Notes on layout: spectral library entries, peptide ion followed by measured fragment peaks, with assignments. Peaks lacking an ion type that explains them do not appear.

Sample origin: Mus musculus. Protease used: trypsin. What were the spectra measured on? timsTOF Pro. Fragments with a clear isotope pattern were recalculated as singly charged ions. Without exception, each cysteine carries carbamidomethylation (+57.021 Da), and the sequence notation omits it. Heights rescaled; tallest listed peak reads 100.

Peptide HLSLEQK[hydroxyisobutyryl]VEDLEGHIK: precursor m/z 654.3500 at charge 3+
348.71 1 y6 2+
433.26 1 b4-H2O
451.26 1 b4
461.75 2 b7 2+
470.74 2 y8 2+
580.31 2 b5
583.33 2 y5
696.40 1 y6
708.37 7 b6
811.43 10 y7
851.43 1 b14 2+
922.50 12 b7
940.47 22 y8
1021.57 2 b8
1039.54 7 y9
1150.61 2 b9
1961.04 100 prec
Certainty: very likely, 90%

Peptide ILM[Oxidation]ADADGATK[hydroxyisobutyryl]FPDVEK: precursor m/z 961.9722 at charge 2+
374.22 17 b3
445.24 18 b4
587.30 100 y5
734.37 22 y6
746.33 25 b7
803.37 26 b8
874.40 18 b9
948.50 24 y7
1049.54 24 y8
1177.60 25 y10
1336.63 29 b12
1363.69 15 y12
1678.76 19 y15-H2O
1696.77 26 y15
Certainty: very likely, 90%